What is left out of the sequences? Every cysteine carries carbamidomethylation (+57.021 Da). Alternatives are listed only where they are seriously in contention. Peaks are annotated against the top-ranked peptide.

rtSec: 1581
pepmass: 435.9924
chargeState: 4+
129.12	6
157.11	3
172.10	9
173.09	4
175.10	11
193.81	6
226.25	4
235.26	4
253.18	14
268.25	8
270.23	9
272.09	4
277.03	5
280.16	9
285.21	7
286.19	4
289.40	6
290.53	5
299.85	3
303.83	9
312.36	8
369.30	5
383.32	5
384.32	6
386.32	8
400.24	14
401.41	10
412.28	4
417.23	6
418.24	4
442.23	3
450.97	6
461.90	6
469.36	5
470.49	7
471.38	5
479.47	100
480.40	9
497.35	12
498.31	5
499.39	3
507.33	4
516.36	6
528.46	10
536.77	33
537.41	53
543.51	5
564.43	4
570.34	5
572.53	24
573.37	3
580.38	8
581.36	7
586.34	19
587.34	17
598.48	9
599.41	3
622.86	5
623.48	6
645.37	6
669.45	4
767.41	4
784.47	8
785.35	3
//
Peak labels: 175.10 is y1 +R | 417.23 is y3 +QN | 516.36 is y4 +V | 645.37 is y5 +E | 479.47 is y8^2 +GVR | 536.77 is y9^2 +D | 572.53 is y10^2 +A | 622.86 is y11^2 +T | 270.23 is b2 +LR | 369.30 is b3 +V | 497.35 is b4 +Q | 598.48 is b5 +T | 669.45 is b6 +A | 157.11 is y1-H2O | 400.24 is y3-NH3 | 253.18 is b2-NH3 | 580.38 is b5-H2O | 599.41 is b5+i
Match: LRVQTADGVREVQNR, confident, 99%
Precursor error: +0.8 ppm
Matched intensity: 45%

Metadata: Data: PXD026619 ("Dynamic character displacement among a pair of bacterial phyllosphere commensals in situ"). Species listed for the study: Rhizobium sp. Leaf68 and Sphingomonas sp. Leaf257. Cleavage enzyme: trypsin. Instrument = Orbitrap Fusion; fragmentation = HCD. Fragment tolerance: 0.5 m/z.